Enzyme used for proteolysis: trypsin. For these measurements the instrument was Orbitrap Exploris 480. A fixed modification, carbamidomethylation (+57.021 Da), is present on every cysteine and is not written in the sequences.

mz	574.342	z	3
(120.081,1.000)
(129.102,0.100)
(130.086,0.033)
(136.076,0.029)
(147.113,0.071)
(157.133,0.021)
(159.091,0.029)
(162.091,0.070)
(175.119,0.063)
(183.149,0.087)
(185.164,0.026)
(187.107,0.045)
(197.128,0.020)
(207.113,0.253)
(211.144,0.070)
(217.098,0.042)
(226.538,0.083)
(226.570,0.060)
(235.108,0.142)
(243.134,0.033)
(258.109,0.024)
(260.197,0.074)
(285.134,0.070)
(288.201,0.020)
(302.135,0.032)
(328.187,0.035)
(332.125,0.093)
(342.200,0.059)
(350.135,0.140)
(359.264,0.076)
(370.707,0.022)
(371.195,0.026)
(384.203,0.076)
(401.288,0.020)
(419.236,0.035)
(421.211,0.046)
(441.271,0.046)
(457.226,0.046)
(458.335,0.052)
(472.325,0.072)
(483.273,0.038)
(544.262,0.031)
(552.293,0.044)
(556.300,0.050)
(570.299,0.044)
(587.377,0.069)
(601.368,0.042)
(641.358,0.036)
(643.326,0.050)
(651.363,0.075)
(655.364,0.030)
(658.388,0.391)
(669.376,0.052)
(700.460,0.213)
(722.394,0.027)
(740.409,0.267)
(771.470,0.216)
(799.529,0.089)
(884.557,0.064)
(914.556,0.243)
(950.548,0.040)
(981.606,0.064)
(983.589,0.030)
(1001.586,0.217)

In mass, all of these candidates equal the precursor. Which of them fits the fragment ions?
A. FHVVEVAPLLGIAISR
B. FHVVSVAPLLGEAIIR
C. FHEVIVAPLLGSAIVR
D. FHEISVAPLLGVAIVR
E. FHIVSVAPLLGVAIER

Choice B, FHVVSVAPLLGEAIIR. The b and y ion matches total 4 for A, 18 for B, 2 for C, 2 for D and 3 for E.

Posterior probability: 99%
Fragment assignments: Imm-F (120.081) | y1+ (175.119) | int(PL-CO) (183.149) | int(VS) (187.107) | int(PL) (211.144) | int(GEA) (258.109) | b2+ (285.134) | y2+ (288.201) | b7++ (370.707) | int(LGEA) (371.195) | b3+ (384.203) | y3+ (401.288) | b8++ (419.236) | y4+ (472.325) | b4+ (483.273) | b5-H2O+ (552.293) | b5+ (570.299) | y5+ (601.368) | y6-NH3+ (641.358) | b6-H2O+ (651.363) | y6+ (658.388) | b6+ (669.376) | b7-H2O+ (722.394) | b7+ (740.409) | y7+ (771.470) | y8+ (884.557) | b9+ (950.548) | y9+ (981.606)
Another precursor seems to contribute: FSDVLEVVLK (2+, m/z 574.83): y1+ (147.113) | b2+ (235.108) | y2+ (260.197) | b3+ (350.135) | y3+ (359.264) | y4+ (458.335) | y5+ (587.377) | y6+ (700.460) | y7+ (799.529) | y8+ (914.556) | y9+ (1001.586)